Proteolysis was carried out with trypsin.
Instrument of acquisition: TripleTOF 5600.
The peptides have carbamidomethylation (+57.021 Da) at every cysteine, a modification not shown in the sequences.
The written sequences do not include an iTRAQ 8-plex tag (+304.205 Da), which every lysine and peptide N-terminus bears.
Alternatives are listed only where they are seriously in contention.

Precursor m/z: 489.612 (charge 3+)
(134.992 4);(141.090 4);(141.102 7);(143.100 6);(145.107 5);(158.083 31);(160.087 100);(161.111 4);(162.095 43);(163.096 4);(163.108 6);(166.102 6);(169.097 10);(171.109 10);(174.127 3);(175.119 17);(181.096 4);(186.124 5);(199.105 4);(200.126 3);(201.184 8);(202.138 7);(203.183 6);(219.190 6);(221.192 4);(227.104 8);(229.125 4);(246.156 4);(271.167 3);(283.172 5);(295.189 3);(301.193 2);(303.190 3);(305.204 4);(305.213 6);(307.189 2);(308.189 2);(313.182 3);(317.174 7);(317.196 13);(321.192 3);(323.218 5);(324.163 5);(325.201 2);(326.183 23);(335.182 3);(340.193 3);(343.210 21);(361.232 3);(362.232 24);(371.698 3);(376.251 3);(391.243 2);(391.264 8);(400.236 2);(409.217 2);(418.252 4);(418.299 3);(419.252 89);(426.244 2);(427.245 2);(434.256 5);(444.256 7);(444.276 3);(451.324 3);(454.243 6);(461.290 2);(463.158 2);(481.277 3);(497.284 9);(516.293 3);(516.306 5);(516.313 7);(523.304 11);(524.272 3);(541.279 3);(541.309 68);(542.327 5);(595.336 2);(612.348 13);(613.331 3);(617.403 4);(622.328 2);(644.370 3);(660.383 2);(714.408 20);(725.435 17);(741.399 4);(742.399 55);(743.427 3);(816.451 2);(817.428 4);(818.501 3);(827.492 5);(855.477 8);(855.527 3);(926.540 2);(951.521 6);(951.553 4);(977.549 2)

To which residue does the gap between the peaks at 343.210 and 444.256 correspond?
The spacing comes out at 101.046. That corresponds to threonine (T), residue mass 101.048.

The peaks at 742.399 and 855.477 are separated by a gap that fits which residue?
A difference of 113.078 is observed; it matches leucine or isoleucine (L/I), residue mass 113.084.

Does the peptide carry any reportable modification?
No, none.

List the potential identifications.
GGPPELAPTPAR
Confidence: confident, 99%
Alternatives: none in contention

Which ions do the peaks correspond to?
  175.12 y1
  246.16 y2
  343.21 y3
  444.26 y4
  541.31 y5
  612.35 y6
  725.44 y7
  951.52 y9
  362.23 b1
  419.25 b2
  516.31 b3
  742.40 b5
  855.48 b6
  926.54 b7
  229.13 y2-NH3
  326.18 y3-NH3
  426.24 y4-H2O
  523.30 y5-H2O
  391.26 a2
  714.41 a5
  827.49 a6
  141.10 int. AP-CO
  169.10 int. AP
  227.10 int. PE
  305.21 tag ion

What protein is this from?
Protein sprouty homolog 4 (Spry4, Q9WTP2), residues 70 to 81.

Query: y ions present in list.
y1, y2, y3, y4, y5, y6, y7 and y9.